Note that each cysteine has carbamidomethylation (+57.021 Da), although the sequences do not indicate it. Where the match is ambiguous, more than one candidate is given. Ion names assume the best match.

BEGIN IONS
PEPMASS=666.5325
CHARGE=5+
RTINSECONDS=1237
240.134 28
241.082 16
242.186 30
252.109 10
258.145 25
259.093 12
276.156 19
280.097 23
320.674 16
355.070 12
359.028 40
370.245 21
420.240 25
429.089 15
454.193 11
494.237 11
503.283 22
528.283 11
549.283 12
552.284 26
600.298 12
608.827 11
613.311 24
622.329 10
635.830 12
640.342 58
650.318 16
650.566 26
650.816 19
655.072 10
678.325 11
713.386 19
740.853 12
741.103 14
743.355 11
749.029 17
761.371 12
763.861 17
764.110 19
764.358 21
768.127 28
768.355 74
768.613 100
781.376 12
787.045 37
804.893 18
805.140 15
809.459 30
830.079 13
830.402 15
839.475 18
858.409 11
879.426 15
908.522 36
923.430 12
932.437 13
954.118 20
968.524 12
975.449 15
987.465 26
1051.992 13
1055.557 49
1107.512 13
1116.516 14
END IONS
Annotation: y2 276.156 | y4 503.283 | y5 640.342 | y5(2+) 320.674 | y7 839.475 | y7(2+) 420.240 | y8 968.524 | y9(2+) 549.283 | y11(2+) 678.325 | y18(3+) 749.029 | y19(3+) 787.045 | y23(3+) 954.118 | b2 242.186 | b3 370.245 | b6 713.386 | y2-18 258.145 | y5-18 622.329 | internal HNLE 494.237
Proposed peptide: LKQVEDEKNSFREQLEEEEEAKHNLEK
Match confidence: confident
Modifications: none
Observed mass: 3327.626 Da

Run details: Species: Homo sapiens. Recorded for this sample: material: lung tissue; clinical group: lung squamous cell carcinoma tumor; method: label-free LC-MS/MS, Q Exactive, basic reversed-phase fractionation; fraction: bRPLC fraction 01. The proteins had been digested by trypsin. Tandem mass spectra were obtained by HCD.